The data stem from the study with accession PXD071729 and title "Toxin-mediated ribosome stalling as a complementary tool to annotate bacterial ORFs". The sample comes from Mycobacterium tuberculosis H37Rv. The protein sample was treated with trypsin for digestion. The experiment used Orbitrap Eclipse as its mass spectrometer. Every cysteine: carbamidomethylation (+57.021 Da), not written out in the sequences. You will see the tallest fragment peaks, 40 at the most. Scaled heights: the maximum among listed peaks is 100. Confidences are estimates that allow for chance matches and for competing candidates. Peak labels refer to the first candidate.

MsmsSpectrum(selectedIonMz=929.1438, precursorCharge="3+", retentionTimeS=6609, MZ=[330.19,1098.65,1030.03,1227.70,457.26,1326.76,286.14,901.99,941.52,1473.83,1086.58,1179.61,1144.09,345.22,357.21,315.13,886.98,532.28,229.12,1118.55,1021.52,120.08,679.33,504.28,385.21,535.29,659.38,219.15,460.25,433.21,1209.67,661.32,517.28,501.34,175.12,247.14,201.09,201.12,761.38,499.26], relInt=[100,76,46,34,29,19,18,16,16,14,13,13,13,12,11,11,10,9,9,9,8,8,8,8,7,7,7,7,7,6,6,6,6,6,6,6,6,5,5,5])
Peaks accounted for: 175.12 = y1+ +R; 345.22 = y3+ +GI; 460.25 = y4+ +D; 941.52 = y8+; 1030.03 = y19++; 1086.58 = y20++ +L; 1144.09 = y21++ +D; 1179.61 = y22++ +A; 201.09 = b2+ +AE; 315.13 = b3+ +N; 1021.52 = y19-NH3++
Assignment: AENLADLPPAYIAVAGYDPLRDDGIR (confidence 90%)
Share of listed intensity explained: 25%
Bonds covered: 10 of 25
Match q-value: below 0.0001
Protein match: Esterase LipI (lipI, P71668)
Residues: 244-269
Taxon: Mycobacterium tuberculosis
Measured neutral mass: 2784.410 Da
Apparently also in the isolation window: VEGVFVEPASAASIAGLLK, 2+, precursor 929.52. Ions: 229.12 = b2+; 286.14 = b3+; 385.21 = b4+; 501.34 = y5+; 532.28 = b5+; 1098.65 = y12+; 1227.70 = y13+; 1326.76 = y14+; 1473.83 = y15+